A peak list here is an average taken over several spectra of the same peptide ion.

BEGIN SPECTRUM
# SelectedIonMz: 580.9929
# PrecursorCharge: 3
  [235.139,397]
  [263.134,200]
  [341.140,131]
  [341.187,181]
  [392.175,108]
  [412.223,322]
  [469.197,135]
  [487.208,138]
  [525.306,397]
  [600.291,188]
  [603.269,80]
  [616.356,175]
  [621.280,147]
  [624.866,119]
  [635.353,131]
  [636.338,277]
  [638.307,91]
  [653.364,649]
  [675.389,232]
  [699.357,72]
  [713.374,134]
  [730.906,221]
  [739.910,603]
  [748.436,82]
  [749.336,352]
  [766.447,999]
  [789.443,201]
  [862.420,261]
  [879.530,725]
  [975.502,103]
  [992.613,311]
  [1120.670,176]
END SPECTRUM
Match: YVETQQLLLQIAGHK (99%)
Modifications: none; Elemental formula: C79H129N21O23; Monoisotopic mass: 1739.9570 Da; Protein's organism: Zea mays; Order not shown by the fragments: G13-K15
Labelled peaks:
235.139,a2
263.134,b2
341.187,y3
392.175,b3
412.223,y4
487.208,internal-ETQQ
525.306,y5
603.269,b5-H2O
616.356,y11-NH3++
621.280,b5
624.866,y11++
636.338,y6-NH3
653.364,y6
675.389,y12++
730.906,y13-H2O++
739.910,y13++
749.336,b6
766.447,y7
789.443,y14++
862.420,b7
879.530,y8
975.502,b8
992.613,y9
1120.670,y10

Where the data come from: Organism(s): Zea mays. Tandem mass spectra were obtained by CID.